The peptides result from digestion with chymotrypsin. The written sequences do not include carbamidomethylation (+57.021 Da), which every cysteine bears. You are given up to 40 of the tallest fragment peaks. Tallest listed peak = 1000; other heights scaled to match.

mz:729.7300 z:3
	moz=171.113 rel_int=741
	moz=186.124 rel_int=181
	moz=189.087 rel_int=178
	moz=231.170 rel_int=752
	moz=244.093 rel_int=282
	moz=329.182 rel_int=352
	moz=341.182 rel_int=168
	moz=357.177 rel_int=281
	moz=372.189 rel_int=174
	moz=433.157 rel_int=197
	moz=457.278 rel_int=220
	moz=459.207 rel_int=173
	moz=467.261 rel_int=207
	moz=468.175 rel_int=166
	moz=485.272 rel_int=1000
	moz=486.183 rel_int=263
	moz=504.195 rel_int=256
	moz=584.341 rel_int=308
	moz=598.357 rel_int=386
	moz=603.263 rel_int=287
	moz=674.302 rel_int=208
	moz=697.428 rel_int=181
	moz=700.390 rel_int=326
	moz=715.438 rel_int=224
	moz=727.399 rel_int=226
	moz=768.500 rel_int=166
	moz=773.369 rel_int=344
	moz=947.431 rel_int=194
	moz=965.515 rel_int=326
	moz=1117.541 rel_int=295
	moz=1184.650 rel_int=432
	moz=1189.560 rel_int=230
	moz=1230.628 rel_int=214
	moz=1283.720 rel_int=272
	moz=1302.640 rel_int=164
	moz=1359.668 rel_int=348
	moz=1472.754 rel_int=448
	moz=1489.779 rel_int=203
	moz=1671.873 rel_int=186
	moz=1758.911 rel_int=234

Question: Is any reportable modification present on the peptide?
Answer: No, there is none to report.

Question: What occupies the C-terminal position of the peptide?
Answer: L/I, that is, leucine or isoleucine.

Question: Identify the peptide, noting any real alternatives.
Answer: GISTEDAVKSEIELKGEGIVL
Conf.: 99%
Runners-up: none

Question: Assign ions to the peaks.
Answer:
* 171.113 = b2
* 231.170 = y2
* 244.093 = internal GEG
* 341.182 = b4-H2O
* 357.177 = internal GEGI
* 372.189 = internal KGEG
* 433.157 = internal STED
* 459.207 = internal SEIE
* 603.263 = b6
* 674.302 = b7
* 697.428 = y7-H2O
* 715.438 = y7
* 773.369 = b8
* 1117.541 = b11
* 1230.628 = b12
* 1359.668 = b13
* 1472.754 = b14